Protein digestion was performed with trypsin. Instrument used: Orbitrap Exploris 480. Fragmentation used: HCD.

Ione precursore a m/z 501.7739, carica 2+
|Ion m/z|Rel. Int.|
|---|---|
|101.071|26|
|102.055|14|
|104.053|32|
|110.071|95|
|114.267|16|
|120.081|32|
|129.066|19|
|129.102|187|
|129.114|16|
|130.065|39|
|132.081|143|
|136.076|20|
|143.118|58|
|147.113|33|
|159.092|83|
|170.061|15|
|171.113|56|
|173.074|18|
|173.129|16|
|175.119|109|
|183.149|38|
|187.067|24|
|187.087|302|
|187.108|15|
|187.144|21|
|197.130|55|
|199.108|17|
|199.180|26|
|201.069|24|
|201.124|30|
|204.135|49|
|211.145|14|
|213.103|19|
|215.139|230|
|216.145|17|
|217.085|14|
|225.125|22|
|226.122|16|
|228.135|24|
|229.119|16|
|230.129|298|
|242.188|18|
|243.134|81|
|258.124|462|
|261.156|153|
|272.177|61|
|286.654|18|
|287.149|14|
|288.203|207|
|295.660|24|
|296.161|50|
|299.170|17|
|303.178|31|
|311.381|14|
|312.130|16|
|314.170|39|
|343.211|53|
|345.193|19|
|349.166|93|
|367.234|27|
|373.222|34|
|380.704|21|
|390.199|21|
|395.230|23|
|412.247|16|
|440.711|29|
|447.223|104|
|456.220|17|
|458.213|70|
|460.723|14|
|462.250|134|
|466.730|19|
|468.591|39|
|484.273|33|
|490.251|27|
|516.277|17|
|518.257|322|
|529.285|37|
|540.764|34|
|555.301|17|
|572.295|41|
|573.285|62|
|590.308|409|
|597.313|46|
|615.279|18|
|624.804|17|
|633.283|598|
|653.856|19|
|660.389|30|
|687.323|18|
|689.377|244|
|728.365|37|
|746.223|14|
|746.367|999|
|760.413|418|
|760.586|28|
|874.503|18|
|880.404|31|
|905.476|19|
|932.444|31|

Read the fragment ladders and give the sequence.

The precursor at m/z 501.7739 with charge 2+ has a neutral mass of 1001.533 Da.

y-ion series, C-terminus onward, starting at 19.018 (water plus a proton):
y1 175.119: +156.101 = R
y(n) 349.166: +174.047 = a gap (could be A + C, or S + S, in either order)
y(n) 462.250: +113.084 = L/I
y(n) 590.308: +128.058 = Q
y(n) 689.377: +99.069 = V
y(n) 760.413: +71.036 = A
Subtract the last y ion from the whole peptide (MH+): 242.13 = a gap (could be E + L/I, or K + N, in either order)

Reading the b ions from the N-terminus, with a proton (1.007) as the start:
b2 243.134: +242.127 = a gap (could be E + L/I, or K + N, in either order)
b3 314.170: +71.036 = A

Combined: {242.127}AVQL{174.047}R. These steps give only the mass of each gap. Any L could be I.

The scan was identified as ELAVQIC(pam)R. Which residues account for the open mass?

The gap of 242.127 is EL, calculated 242.127.
The gap of 174.047 is C(pam), calculated 174.046.
Peptide mass: 1001.533 Da (calculated).

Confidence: 90%
Fragment assignments: 101.071 [imm Q], 102.055 [a1], 129.114 [imm R], 175.119 [y1], 215.139 [a2], 225.125 [b2-H2O], 243.134 [b2], 295.660 [y4^2+], 296.161 [b3-H2O], 299.170 [internal AVQ], 314.170 [b3], 345.193 [y5^2+], 349.166 [y2], 395.230 [b4-H2O], 462.250 [y3], 572.295 [y4-H2O], 573.285 [y4-NH3], 590.308 [y4], 689.377 [y5], 760.413 [y6]